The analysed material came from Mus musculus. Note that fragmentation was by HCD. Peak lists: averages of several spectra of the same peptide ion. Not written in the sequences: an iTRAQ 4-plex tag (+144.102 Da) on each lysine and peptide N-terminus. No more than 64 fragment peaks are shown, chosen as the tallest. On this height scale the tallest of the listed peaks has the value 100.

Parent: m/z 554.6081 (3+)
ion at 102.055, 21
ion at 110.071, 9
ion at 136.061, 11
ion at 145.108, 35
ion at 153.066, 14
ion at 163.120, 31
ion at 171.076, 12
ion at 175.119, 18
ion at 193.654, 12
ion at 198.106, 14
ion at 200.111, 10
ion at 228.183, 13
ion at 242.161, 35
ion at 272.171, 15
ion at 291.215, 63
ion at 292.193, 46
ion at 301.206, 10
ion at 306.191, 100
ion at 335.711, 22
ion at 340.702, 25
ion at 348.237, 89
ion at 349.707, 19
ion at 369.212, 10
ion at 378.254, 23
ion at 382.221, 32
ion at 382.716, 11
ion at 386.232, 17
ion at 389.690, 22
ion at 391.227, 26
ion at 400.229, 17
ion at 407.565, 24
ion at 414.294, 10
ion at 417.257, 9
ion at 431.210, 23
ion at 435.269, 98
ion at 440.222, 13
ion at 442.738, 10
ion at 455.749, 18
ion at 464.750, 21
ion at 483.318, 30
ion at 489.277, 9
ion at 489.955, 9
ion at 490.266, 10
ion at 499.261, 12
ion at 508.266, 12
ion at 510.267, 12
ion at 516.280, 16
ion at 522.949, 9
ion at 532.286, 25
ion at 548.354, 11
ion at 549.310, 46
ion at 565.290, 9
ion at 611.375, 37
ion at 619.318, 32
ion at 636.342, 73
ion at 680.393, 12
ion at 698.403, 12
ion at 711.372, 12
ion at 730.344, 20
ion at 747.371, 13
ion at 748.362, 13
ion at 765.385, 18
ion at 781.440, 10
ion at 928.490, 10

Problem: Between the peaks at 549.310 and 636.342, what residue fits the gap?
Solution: Difference 87.032, in line with serine (S) (residue mass 87.032).

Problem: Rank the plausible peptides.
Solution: RLS[Phospho]QSTESNSGK - 0.99

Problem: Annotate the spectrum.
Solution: 291.215 -> y1, 348.237 -> y2, 435.269 -> y3, 549.310 -> y4, 636.342 -> y5, 765.385 -> y6, 301.206 -> b1, 414.294 -> b2, 417.257 -> y3-18, 532.286 -> y4-17, 619.318 -> y5-17, 747.371 -> y6-18, 748.362 -> y6-17, 483.318 -> b3-98, 242.161 -> b3-98^2, 611.375 -> b4-98, 306.191 -> b4-98^2, 698.403 -> b5-98, 349.707 -> b5-98^2, 389.690 -> b5-18^2, 400.229 -> b6-98^2, 928.490 -> b7-98, 464.750 -> b7-98^2, 508.266 -> b8-98^2, 565.290 -> b9-98^2, 102.055 -> Imm-E, 145.108 -> intact tag

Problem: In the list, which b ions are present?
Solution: b1 and b2.